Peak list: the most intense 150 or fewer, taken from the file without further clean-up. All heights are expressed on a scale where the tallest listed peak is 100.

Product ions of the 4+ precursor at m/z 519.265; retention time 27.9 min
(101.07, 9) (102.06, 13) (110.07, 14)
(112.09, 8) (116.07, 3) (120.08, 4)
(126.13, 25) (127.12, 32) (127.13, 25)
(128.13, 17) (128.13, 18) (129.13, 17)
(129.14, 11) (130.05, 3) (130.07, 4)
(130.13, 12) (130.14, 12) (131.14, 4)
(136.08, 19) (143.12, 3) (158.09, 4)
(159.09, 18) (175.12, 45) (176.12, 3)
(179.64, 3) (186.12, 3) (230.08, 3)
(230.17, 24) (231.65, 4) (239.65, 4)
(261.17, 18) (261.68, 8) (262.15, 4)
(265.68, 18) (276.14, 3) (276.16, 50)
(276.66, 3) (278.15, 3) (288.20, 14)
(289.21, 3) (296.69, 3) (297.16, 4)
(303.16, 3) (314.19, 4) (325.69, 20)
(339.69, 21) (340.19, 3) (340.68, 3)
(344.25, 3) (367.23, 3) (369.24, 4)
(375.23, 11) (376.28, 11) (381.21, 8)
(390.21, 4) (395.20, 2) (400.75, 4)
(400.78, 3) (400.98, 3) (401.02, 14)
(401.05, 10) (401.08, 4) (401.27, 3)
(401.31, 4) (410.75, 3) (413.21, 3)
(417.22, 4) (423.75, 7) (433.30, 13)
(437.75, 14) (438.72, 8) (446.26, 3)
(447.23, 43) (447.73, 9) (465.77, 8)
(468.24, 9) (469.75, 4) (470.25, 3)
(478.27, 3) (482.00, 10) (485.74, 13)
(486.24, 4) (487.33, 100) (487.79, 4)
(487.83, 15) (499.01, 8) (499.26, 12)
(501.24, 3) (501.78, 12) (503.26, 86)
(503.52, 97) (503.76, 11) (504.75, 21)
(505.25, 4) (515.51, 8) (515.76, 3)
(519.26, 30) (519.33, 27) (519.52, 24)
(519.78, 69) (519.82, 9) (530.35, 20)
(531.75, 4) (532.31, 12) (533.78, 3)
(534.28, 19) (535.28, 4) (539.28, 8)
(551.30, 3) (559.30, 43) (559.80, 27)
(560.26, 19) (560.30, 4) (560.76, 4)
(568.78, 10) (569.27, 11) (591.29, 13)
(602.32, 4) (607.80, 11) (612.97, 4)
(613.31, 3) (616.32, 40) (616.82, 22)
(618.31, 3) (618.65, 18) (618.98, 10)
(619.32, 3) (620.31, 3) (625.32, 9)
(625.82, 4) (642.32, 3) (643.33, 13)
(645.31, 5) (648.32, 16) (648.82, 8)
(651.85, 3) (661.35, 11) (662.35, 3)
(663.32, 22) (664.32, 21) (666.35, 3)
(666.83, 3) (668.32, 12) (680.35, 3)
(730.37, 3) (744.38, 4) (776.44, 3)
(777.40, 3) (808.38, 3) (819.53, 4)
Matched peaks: 503.52: precursor-CH4SO++++ 13C; 503.26: precursor-CH4SO++++; 276.16: y4++; 175.12: y1+; 447.23: y7++; 616.32: y10-H2O++; 127.12: reporter ion; 519.26: precursor++++; 127.13: reporter ion; 126.13: reporter ion; 230.17: tag ion; 519.52: precursor++++ 13C; 663.32: y5-NH3+; 616.82: y10-H2O++ 13C; 339.69: b3++; 504.75: y8++; 136.08: imm(Y); 560.26: y9-NH3++; 534.28: y4-NH3+; 128.13: reporter ion; 129.13: reporter ion; 128.13: reporter ion; 648.32: b8++; 591.29: b7++; 102.06: imm(E); 130.13: reporter ion; 130.14: reporter ion; 532.31: b2-NH3+; 661.35: b3-NH3+; 503.76: precursor-CH4SO++++ 13C2; 129.14: reporter ion; 569.27: y9++ 13C; 568.78: y9++; 625.32: y10++; 447.73: y7++ 13C; 101.07: imm(Q); 112.09: imm(R-NH3); 438.72: y7-NH3++; 381.21: y6-H2O++; 648.82: b8++ 13C; 505.25: y8++ 13C; 314.19: y2-NH3+; 390.21: y6++; 417.22: y10+++; 131.14: reporter ion; 469.75: b5++; 535.28: y4-NH3+ 13C; 158.09: y1-NH3+; 625.82: y10++ 13C; 560.76: y9-NH3++ 13C; 533.78: b6++; 340.19: b3++ 13C; 662.35: b3-NH3+ 13C; 680.35: y5+; 551.30: y4+; 276.66: y4++ 13C; 808.38: b4-NH3+; 470.25: b5++ 13C; 413.21: b4++; 340.68: y5++; 176.12: y1+ 13C
Top candidate: [+229.1629]-RYEM[+15.9949]LQDNVEGYRR
ID confidence: almost certain, 99%
Other contenders: none close
Calculated monoisotopic mass: 2073.0265 Da; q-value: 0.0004; From protein: Nucleoprotein TPR (Tpr, F1MA98); Residues: 724-737; Protein's organism: Rattus norvegicus; Residues the ladder does not order: R1-E3, G11-R13

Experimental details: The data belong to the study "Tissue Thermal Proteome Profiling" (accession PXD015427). This sample is of Rattus norvegicus origin. Thermal proteome profiling is applied to tissues from animals dosed with the histone deacetylase inhibitor panobinostat, and to whole blood, to map proteome-wide thermal stability and organ-specific target and off-target engagement. Samples heated across a temperature range are multiplexed with TMT10 labels, so each run holds several temperature points. Peptides were produced with trypsin as the protease. Instrument: Q Exactive, HCD.